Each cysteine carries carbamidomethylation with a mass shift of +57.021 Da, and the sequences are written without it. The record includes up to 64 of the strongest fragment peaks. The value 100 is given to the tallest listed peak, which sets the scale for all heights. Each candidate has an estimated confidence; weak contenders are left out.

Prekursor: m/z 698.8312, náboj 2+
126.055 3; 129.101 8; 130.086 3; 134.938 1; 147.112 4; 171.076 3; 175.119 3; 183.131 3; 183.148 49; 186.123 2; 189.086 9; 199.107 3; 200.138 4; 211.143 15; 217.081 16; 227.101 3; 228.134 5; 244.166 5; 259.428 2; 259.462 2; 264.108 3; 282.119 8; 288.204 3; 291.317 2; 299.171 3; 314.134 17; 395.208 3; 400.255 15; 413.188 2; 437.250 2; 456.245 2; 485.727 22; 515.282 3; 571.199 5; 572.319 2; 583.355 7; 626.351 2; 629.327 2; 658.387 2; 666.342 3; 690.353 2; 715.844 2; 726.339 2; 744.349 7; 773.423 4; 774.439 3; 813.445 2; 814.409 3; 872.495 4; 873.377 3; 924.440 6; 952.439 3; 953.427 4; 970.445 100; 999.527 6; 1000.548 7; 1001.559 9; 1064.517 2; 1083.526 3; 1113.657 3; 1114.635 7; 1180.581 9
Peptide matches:
- SEPIPES[Formyl]NDGPVK (prob. 0.90)
Molecular formula: C59H93N15O24
Mass error: -2.8 ppm
Bond coverage: 8 of 12
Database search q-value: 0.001
Measured neutral mass: 1395.648 Da
Fragment matches:
- 970.45: y9
- 183.15: int. PI-CO
- 485.73: y9++
- 314.13: b3
- 217.08: b2
- 400.26: y4
- 211.14: int. PI
- 1180.58: y11
- 189.09: a2
- 129.10: y1-H2O
- 744.35: y7
- 571.20: int. PES[Formyl]ND
- 147.11: y1
- 953.43: y9-NH3
- 515.28: y5
- 227.10: int. EP
- 199.11: int. EP-CO
- 952.44: y9-H2O
- 1083.53: y10
- 130.09: y1-NH3
- 726.34: y7-H2O
- 629.33: y6

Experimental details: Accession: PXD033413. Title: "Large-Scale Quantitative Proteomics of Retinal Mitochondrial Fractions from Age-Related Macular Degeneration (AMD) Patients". Material from Homo sapiens was analysed. Sample conditions: material: retinal pigment epithelium, organelle-enriched fraction; clinical group: early AMD (Minnesota Grading System stage 2). enzyme=trypsin. Instrument for these spectra: Orbitrap Fusion Lumos.